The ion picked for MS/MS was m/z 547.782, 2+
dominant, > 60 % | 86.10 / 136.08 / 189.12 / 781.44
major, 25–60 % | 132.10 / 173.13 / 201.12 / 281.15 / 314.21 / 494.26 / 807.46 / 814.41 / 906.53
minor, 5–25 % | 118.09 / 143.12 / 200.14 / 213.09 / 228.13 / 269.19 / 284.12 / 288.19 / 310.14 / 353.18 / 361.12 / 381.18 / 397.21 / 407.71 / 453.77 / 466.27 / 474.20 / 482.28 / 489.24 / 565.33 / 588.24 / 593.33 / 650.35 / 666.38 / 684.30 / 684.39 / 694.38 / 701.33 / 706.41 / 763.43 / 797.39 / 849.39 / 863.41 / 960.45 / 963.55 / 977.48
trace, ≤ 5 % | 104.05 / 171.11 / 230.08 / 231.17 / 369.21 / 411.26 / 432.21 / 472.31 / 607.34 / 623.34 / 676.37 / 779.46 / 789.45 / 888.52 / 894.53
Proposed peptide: NIMDNLLYV, probability 0.99
PTMs: none | Molecular formula: C49H79N11O15S | Monoisotopic mass: 1093.5478 Da | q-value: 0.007 | From protein: Fibrocystin (PKHD1, P08F94) | Position in protein: 3537-3545 | Observed mass: 1093.549 Da | Residues the ladder does not order: N1-I2, M3-D4
Peak identities:
118.09,y1+
281.15,y2+
228.13,b2+
474.20,b4+
588.24,b5+
701.33,b6+
814.41,b7+
977.48,b8+
684.30,b6-NH3+
797.39,b7-NH3+
960.45,b8-NH3+
200.14,a2+
361.12,internal MDN
86.10,L/I immonium
104.05,M immonium
136.08,Y immonium
Likely interfering peptide: SLLPPDALVGL [z=2] - y1+ 132.10, y2+ 189.12, b2+ 201.12, y3+ 288.19, b3+ 314.21, b4+ 411.26, y5+ 472.31, b6+ 623.34, y7+ 684.39, b7+ 694.38, y8+ 781.44, b8+ 807.46, y9+ 894.53, b9+ 906.53, b10+ 963.55

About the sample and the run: This sample is of Homo sapiens origin. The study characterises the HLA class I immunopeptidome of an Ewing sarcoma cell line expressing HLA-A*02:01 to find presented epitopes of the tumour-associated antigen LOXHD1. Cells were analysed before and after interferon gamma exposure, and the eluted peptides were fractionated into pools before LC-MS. These peptides were analyzed without prior protease digestion. Which instrument and fragmentation? Orbitrap Fusion and HCD.